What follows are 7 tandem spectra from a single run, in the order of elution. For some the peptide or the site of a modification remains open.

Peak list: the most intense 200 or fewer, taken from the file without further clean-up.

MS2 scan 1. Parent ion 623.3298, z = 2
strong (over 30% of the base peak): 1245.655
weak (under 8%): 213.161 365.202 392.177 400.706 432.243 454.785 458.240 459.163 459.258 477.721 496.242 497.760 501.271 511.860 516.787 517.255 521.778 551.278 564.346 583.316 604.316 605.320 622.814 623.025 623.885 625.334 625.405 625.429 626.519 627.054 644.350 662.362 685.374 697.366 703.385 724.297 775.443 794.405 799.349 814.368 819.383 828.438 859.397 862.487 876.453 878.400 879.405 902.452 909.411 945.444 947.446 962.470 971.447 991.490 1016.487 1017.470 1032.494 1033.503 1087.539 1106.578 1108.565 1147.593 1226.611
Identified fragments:
604.32	y5
703.39	y6 +V
962.47	y9 +SGD
1033.50	y10 +A
517.26	y10++
213.16	b2 +VI
458.24	y4-NH3
685.37	y6-H2O
400.71	y7-H2O++
945.44	y9-NH3
1016.49	y10-NH3
1245.66	parent
Rank 1: VIASGDVEGSRR, 60%

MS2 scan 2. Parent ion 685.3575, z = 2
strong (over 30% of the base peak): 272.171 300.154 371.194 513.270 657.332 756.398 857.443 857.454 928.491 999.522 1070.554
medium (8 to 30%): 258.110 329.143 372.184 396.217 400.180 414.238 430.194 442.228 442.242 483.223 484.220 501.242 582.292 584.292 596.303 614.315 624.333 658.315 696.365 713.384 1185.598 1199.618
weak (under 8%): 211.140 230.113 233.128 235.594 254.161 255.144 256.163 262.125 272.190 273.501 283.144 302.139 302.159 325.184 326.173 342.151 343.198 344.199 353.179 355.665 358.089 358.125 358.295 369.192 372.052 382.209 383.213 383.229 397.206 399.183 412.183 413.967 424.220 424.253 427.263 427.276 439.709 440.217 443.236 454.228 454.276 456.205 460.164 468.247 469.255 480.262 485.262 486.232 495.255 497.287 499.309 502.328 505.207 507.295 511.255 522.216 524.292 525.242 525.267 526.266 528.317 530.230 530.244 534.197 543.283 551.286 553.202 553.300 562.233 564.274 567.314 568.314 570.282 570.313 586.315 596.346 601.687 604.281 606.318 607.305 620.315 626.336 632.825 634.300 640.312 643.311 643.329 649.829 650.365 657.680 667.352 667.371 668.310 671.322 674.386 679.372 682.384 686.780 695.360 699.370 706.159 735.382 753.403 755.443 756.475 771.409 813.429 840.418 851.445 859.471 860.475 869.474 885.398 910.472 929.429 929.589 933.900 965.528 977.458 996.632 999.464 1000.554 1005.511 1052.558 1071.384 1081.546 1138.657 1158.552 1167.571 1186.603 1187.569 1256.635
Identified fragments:
272.17	y2 +PR
501.24	y4 +ND
657.33	y6 +GV
756.40	y7 +V
857.44	y8 +T
928.49	y9 +A
999.52	y10 +A
1070.55	y11 +A
1185.60	y12 +D
1256.64	y13 +A
300.15	b3 +LAD
371.19	b4 +A
442.23	b5 +A
513.27	b6 +A
614.32	b7 +T
713.38	b8 +V
869.47	b10 +GV
254.16	y2-H2O
255.14	y2-NH3
369.19	y3-H2O
483.22	y4-H2O
484.22	y4-NH3
582.29	y5-H2O
640.31	y6-NH3
840.42	y8-NH3
910.47	y9-H2O
1052.56	y11-H2O
1167.57	y12-H2O
584.29	y12-H2O++
353.18	b4-H2O
424.22	b5-H2O
495.26	b6-H2O
596.30	b7-H2O
695.36	b8-H2O
343.20	a4
414.24	a5
258.11	internal ADA
329.14	internal VND
443.24	b5 M+1
1186.60	y12 M+1
Rank 1: LADAAATVGVNDPR, 99%
PTMs: none; Precursor mass error: +0.5 ppm; Explained intensity: 59%; Bond coverage: 10 of 13; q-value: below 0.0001; Residues the ladder does not order: G9-V10, N11-D12, P13-R14

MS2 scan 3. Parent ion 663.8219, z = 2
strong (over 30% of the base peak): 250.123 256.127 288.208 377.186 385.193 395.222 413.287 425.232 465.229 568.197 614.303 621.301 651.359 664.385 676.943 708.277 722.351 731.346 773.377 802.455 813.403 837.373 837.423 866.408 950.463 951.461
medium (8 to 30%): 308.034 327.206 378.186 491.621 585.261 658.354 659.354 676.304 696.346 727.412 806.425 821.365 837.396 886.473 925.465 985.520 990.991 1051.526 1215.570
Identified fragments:
621.30	y5
722.35	y6 +T
837.37	y7 +D
950.46	y8 +I
377.19	b3 +NYV
658.35	y6-CH4SO
773.38	y7-CH4SO
250.12	a2
378.19	b3 M+1
951.46	y8 M+1
Rank 1: NYVIDTVEM[+15.9949]AR, 90%
PTMs: oxidation on M9; Precursor mass error: +0.5 ppm; Explained intensity: 34%; Bond coverage: 4 of 10; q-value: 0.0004; Residues the ladder does not order: N1-V3, V7-R11

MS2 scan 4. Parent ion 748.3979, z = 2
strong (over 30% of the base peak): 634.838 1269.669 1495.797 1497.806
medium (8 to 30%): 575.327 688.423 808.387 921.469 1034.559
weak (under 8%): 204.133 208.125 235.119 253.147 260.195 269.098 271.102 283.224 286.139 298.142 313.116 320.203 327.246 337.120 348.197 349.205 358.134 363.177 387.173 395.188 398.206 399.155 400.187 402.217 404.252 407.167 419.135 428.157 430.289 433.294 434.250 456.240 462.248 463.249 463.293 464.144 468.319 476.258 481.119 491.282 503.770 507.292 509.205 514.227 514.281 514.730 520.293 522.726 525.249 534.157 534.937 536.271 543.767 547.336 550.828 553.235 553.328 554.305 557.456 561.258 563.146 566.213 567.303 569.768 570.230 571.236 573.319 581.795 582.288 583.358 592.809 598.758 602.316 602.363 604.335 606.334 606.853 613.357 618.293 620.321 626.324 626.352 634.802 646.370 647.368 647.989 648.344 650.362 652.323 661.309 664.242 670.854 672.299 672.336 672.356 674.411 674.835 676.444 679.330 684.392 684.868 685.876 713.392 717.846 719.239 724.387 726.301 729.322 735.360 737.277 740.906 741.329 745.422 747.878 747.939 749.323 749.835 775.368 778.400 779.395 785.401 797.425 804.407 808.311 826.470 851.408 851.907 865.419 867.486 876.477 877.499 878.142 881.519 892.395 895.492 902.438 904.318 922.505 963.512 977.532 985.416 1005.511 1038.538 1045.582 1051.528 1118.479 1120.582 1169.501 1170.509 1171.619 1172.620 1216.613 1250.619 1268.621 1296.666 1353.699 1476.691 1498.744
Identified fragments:
204.13	y2 +GK
404.25	y4 +SL
491.28	y5 +S
620.32	y6 +E
808.39	y8 +GM
921.47	y9 +L
1034.56	y10 +L
1171.62	y11 +H
634.84	y12++ +P
462.25	b5
575.33	b6 +L
688.42	b7 +L
745.42	b8 +G
876.48	b9 +M
1005.51	b10 +E
602.32	y6-H2O
626.32	y12-NH3++
434.25	a5
547.34	a6
1495.80	parent
463.25	b5 M+1
1172.62	y11 M+1
Rank 1: AGVPHLLGMESSLGK, 99%
PTMs: none; Precursor mass error: -3.5 ppm; Explained intensity: 39%; Bond coverage: 10 of 14; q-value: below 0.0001; Residues the ladder does not order: A1-V3, S12-L13, G14-K15

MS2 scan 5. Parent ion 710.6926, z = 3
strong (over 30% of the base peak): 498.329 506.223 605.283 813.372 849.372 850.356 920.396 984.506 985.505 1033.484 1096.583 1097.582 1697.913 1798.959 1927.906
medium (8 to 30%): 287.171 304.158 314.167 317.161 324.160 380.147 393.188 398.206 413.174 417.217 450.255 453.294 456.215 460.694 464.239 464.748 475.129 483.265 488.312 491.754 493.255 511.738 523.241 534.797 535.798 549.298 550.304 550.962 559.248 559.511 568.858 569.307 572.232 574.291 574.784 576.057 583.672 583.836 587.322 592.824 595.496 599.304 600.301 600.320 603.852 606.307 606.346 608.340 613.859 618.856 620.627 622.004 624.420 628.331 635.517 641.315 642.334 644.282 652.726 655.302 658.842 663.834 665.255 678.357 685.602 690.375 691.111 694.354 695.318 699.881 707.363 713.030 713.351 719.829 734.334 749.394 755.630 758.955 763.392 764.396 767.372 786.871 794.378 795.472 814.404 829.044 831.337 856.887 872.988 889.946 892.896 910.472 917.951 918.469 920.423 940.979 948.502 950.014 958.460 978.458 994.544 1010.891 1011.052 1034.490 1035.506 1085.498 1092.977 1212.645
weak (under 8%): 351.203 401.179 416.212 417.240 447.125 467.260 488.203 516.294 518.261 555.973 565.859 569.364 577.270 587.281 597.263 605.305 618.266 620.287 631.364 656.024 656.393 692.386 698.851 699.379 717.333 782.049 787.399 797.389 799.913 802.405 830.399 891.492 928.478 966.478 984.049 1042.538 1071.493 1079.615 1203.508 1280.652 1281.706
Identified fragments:
304.16	y2 +ER
506.22	y4 +SD
605.28	y5 +V
734.33	y6 +E
849.37	y7 +D
920.40	y8 +A
460.69	y8++
1033.48	y9 +L
658.84	y12++ +LGL
416.21	b4
713.35	b7 +PAE
814.40	b8 +T
464.24	b9++ +L
984.51	b10 +G
549.30	b11++ +L
1281.71	b13 +LA
763.39	b15++ +DE
401.18	y3-H2O
488.20	y4-H2O
587.28	y5-H2O
831.34	y7-H2O
398.21	b4-H2O
910.47	b9-NH3
966.48	b10-H2O
287.17	a3
985.51	b10 M+1
1034.49	y9 M+1
Rank 1: EKGTPAETLGLLADEVSDER, 99%
PTMs: none; Precursor mass error: +3.4 ppm; Explained intensity: 25%; Bond coverage: 12 of 19; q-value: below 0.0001; Residues the ladder does not order: E1-T4, P5-E7, S17-D18, E19-R20

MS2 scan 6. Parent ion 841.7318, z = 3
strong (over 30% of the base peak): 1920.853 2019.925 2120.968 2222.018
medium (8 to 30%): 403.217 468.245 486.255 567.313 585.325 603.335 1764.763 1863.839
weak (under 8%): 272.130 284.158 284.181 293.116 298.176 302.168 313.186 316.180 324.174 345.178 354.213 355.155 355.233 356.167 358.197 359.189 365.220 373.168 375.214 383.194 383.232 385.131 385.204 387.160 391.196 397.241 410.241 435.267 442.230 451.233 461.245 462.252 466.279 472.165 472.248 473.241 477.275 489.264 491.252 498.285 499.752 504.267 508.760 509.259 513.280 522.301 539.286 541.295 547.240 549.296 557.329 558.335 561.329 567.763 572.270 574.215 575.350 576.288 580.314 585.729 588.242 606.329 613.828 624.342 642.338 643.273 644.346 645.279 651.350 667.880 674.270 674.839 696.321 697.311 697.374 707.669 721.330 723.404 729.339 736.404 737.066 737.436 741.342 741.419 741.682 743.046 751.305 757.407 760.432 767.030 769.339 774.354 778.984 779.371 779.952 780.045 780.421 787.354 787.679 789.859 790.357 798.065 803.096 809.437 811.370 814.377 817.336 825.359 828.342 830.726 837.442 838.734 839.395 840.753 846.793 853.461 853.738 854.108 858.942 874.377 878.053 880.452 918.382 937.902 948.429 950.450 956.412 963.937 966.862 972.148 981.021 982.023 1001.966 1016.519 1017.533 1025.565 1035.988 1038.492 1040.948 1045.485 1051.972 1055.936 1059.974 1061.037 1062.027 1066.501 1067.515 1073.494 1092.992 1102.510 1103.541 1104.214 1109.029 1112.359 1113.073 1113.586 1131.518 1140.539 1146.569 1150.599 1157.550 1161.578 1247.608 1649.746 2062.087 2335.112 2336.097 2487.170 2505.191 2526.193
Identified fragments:
435.27	y3 +LFR
522.30	y4 +S
651.35	y5 +E
811.37	y6 +C[+57.0215]
948.43	y7 +H
567.76	y8++ +W
1247.61	y9 +L
674.84	y10++ +T
789.86	y12++ +DD
1649.75	y13 +A
825.36	y13++
1764.76	y14 +D
1863.84	y15 +V
1920.85	y16 +G
2019.93	y17 +V
2120.97	y18 +T
2222.02	y19 +T
741.34	y19+++
2335.11	y20 +I
302.17	b3 +STI
403.22	b4 +T
504.27	b5 +T
603.34	b6 +V
874.38	y14-NH3++
1001.97	y17-NH3++
1051.97	y18-H2O++
1102.51	y19-H2O++
284.16	b3-H2O
385.20	b4-H2O
486.26	b5-H2O
585.33	b6-H2O
642.34	b7-H2O
741.42	b8-H2O
1157.55	b12-H2O
359.19	internal TTVG
741.68	y19+++ M+1
790.36	y12++ M+1
2336.10	y20 M+1
Rank 1: STITTVGVDADDTLWHC[+57.0215]ESLFR, 99%
PTMs: carbamidomethylation on C17; Precursor mass error: -0.5 ppm; Explained intensity: 61%; Bond coverage: 17 of 21; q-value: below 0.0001; Residues the ladder does not order: S1-T2, L20-R22

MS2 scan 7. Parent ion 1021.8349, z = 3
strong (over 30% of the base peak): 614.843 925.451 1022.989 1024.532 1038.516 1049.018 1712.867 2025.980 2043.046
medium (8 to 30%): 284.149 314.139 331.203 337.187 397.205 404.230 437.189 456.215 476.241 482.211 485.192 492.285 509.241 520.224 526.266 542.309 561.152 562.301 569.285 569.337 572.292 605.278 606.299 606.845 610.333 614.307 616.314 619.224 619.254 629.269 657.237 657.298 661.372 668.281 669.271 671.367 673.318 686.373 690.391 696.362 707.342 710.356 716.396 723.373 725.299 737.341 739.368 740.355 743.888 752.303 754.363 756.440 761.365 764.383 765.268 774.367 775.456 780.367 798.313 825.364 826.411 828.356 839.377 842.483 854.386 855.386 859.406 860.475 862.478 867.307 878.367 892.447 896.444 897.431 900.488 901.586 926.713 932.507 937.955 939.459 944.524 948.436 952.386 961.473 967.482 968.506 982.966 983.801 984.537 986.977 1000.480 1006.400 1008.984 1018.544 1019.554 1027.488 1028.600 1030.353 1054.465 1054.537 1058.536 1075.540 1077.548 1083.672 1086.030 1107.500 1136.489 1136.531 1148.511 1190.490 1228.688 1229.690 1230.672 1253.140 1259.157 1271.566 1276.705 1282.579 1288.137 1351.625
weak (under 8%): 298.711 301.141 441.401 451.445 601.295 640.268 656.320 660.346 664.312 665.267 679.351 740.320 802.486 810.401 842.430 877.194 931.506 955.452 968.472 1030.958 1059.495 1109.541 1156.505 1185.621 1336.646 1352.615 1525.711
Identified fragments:
476.24	y4
660.35	y6 +AI
860.48	y8 +SL
931.51	y9 +A
1018.54	y10 +S
1228.69	y12 +PI
614.84	y12++
743.89	y14++ +EE
1712.87	y16 +PE
2025.98	y19 +PSE
1049.02	y20++ +A
397.21	b4
696.36	b7 +ADL
896.44	b9 +EA
967.48	b10 +A
1038.52	b11 +A
1351.63	b14 +PSE
572.29	y5-NH3
1075.54	y21-H2O++
485.19	internal EPEE
669.27	internal PSEPEE
1019.55	y10 M+1
1229.69	y12 M+1
Rank 1: ALDPADLEAAAPSEPEEEPISASLAIDDVK, 90%
PTMs: none; Precursor mass error: +0.3 ppm; Explained intensity: 28%; Bond coverage: 13 of 29; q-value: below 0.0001; Residues the ladder does not order: A1-P4, A5-L7, E8-A9, P12-E14, P15-E16, P19-I20, S23-L24, A25-I26, D27-K30

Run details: Species sampled: Caulobacter vibrioides NA1000. Recorded for this sample: strain: NA1000; material: whole cells. Enzyme: trypsin. The measurements were made on timsTOF Pro.